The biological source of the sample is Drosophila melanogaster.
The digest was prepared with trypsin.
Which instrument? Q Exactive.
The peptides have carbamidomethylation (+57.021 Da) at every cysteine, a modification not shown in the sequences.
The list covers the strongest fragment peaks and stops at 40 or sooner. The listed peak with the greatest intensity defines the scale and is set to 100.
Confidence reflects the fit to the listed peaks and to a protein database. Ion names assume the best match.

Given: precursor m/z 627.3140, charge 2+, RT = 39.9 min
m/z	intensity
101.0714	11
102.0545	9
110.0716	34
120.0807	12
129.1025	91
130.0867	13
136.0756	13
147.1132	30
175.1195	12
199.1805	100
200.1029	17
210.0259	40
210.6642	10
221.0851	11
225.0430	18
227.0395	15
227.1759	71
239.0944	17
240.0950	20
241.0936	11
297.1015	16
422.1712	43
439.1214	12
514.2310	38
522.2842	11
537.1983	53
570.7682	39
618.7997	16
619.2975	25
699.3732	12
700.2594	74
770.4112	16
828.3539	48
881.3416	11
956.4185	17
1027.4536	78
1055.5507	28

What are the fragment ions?
- 147.1132: y1 +K
- 422.1712: y3 +CD
- 537.1983: y4 +N[Deamidated]
- 700.2594: y5 +Y
- 828.3539: y6 +K
- 956.4185: y7 +Q
- 1027.4536: y8 +A
- 514.2310: y8²⁺
- 570.7682: y9²⁺ +L
- 227.1759: b2 +IL
- 129.1025: y1-H2O
- 130.0867: y1-NH3
- 199.1805: a2
- 618.7997: parent-NH3²⁺
- 200.1029: internal AQ
- 101.0714: Q immonium
- 136.0756: Y immonium

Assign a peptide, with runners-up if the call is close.
ILAQKYN[Deamidated]CDK
Assignment confidence: 0.99

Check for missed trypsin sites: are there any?
1, located after K5.

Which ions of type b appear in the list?
b2.

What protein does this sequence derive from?
Ubiquitin-ribosomal protein eL40 fusion protein (RpL40, P18101), residues 84 to 93.